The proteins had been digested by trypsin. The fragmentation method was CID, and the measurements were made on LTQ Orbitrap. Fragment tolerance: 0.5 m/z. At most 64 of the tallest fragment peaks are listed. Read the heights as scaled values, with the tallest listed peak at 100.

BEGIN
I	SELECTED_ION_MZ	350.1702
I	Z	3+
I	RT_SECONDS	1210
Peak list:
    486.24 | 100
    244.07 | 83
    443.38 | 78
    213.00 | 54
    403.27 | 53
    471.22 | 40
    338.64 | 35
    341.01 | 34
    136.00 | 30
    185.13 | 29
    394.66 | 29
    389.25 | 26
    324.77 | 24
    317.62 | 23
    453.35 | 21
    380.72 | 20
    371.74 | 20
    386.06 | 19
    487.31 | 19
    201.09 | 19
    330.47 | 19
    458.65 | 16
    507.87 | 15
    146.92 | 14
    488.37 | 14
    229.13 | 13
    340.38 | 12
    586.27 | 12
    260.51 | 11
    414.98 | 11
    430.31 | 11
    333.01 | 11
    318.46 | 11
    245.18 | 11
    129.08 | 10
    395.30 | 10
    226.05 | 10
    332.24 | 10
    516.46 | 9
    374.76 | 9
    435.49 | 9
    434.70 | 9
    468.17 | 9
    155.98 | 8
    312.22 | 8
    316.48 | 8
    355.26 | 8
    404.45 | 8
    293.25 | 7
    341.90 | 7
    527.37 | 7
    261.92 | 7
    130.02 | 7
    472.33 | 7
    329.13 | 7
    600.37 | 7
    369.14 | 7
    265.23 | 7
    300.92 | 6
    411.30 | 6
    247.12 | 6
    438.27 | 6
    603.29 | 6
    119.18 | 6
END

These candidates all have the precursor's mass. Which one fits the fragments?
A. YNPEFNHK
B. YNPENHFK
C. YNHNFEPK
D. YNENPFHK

It is C, YNHNFEPK. Number of matched b and y ions: 4 for A, 4 for B, 10 for C and 3 for D.

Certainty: 99%
Peak assignments: y2 = 244.07 | y7^2 = 443.38 | b6^2 = 403.27 | b5^2 = 338.64 | imm(Y) = 136.00 | y5^2 = 317.62 | y1 = 146.92 | y1-H2O = 129.08 | y3-H2O = 355.26 | b4^2 = 265.23